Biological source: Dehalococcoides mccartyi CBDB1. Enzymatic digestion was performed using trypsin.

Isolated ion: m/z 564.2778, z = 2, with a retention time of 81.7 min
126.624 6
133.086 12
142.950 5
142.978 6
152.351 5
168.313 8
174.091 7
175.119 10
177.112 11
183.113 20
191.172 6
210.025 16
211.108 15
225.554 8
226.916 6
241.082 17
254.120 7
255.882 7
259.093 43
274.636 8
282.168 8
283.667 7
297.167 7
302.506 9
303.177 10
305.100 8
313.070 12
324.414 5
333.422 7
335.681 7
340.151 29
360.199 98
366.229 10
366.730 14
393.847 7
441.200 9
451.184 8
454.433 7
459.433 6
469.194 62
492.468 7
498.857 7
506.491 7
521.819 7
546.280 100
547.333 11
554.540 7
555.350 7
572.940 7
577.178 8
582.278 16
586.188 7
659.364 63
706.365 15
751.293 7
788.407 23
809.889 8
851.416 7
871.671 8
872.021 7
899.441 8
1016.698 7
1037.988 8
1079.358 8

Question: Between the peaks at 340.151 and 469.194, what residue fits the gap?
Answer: The difference is 129.043, which corresponds to glutamate (E), residue mass 129.043.

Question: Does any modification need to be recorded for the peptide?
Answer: Yes; cyclisation to pyroglutamate on the N-terminus.

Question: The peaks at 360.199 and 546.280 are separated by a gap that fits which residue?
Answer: Measured gap 186.081 versus residue mass 186.079: a match to tryptophan (W).

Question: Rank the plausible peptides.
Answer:
* [Gln->pyro-Glu]-QVEELWGQR [high, 99%]

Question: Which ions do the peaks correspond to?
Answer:
y1+	175.12
a2+	183.11
b2+	211.11
internal EE-H2O	241.08
internal EE	259.09
y2+	303.18
b3+	340.15
y3+	360.20
a4+	441.20
b4-H2O+	451.18
b4+	469.19
y4+	546.28
b5+	582.28
y5+	659.36
y6+	788.41
y7-H2O+	899.44

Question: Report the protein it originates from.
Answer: Large ribosomal subunit protein uL4 (rplD, Q3ZZM3), residues 200 to 208.

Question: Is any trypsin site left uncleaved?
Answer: It has none.

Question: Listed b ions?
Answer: b2, b3, b4 and b5.